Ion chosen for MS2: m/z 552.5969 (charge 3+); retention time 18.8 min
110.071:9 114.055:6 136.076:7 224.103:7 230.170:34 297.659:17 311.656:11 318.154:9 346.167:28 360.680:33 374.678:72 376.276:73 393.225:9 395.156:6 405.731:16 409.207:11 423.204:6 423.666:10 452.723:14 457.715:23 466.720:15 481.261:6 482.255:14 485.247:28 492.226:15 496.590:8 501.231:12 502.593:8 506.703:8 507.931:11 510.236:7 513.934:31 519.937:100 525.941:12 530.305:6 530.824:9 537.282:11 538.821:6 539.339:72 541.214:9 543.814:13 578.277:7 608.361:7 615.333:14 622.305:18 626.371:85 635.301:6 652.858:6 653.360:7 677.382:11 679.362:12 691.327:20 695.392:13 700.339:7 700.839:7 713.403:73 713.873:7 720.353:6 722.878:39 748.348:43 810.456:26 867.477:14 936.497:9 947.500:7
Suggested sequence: (ac)-ASQRHS(ph)GPSSYK(tmt)
Probability: 99%
Formula: C64[13C]4H108N20[15N]O25P; Bonds covered: 9 of 11; Protein match: Four and a half LIM domains protein 1 (Fhl1, A2AEX8); Organism: Mus musculus; Neutral mass: 1654.769 Da; Order not shown by the fragments: S2-R4
Ion assignments:
ion	m/z
immonium H	110.071
b1	114.055
immonium Y	136.076
intact tag	230.170
b5²⁺	311.656
b6-H3PO4²⁺	346.167
b7-H3PO4²⁺	374.678
y1	376.276
b6²⁺	395.156
y5²⁺	405.731
b8-H3PO4²⁺	423.204
b7²⁺	423.666
b9-H3PO4²⁺	466.720
b4	485.247
b9-H2O²⁺	506.703
b10-H3PO4²⁺	510.236
prec-H3PO4³⁺	519.937
y8-H3PO4²⁺	537.282
y2	539.339
y3-H2O	608.361
y9-H3PO4²⁺	615.333
b5	622.305
y3	626.371
y10-H3PO4²⁺	679.362
b6-H3PO4	691.327
y4-H2O	695.392
y4	713.403
y11-H3PO4²⁺	722.878
b7-H3PO4	748.348
y5	810.456
y6	867.477
y7-H3PO4	936.497

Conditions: Taxon: Mus musculus. The sample: strain: C57BL/6J; material: quadriceps muscle; extract: TiO2 phosphopeptide enrichment (acetyl-lysine flow-through); sex: male; mixed groups: young, aged, aged + Corylin, pooled reference. The peptides result from digestion with trypsin. The measurements were made on Orbitrap Fusion Lumos.